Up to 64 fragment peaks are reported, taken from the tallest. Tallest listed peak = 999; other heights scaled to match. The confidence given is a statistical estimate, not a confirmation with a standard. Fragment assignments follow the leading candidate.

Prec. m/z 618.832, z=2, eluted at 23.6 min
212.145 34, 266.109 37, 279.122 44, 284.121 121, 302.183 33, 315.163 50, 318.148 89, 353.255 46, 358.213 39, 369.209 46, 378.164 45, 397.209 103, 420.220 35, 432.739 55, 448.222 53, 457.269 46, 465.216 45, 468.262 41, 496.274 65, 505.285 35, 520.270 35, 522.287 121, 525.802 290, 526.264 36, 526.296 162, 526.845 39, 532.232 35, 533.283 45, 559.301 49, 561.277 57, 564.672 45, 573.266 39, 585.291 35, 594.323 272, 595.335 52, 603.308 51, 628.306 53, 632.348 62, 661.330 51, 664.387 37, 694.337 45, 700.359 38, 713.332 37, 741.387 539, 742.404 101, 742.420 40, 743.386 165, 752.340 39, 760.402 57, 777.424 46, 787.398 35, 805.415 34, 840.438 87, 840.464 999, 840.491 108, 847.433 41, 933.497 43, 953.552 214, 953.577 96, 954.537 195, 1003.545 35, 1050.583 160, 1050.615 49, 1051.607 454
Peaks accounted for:
y6 594.323
y7 741.387
y8 840.464
y9 953.552
y10 1050.583
y10^2+ 525.802
b3 284.121
b4 397.209
b5 496.274
b3-18 266.109
Assignment: DAPIVFAGYGVK
Assignment confidence: 0.90
Modifications: none | Theoretical neutral mass: 1235.6550 Da | Share of listed intensity explained: 45% | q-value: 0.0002 | Source protein: Peptidase M20 (CA606_18955, A0A290MQB6) | Residues: 131-142 | Protein's organism: Caulobacter vibrioides

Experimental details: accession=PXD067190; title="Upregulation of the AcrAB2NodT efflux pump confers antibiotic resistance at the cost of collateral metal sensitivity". Biological source: Caulobacter vibrioides. The study asks what physiological cost comes from constitutive upregulation of the AcrAB2NodT efflux pump in a Caulobacter vibrioides tipR deletion mutant, which is sensitive to copper and other transition metals. Whole-cell proteomes of exponential-phase cultures, treated with copper for one hour, were analysed by LC-MS/MS. Sample conditions: material: whole cells (total protein fraction). Enzymatic digestion was performed using trypsin. Data acquired on timsTOF Pro.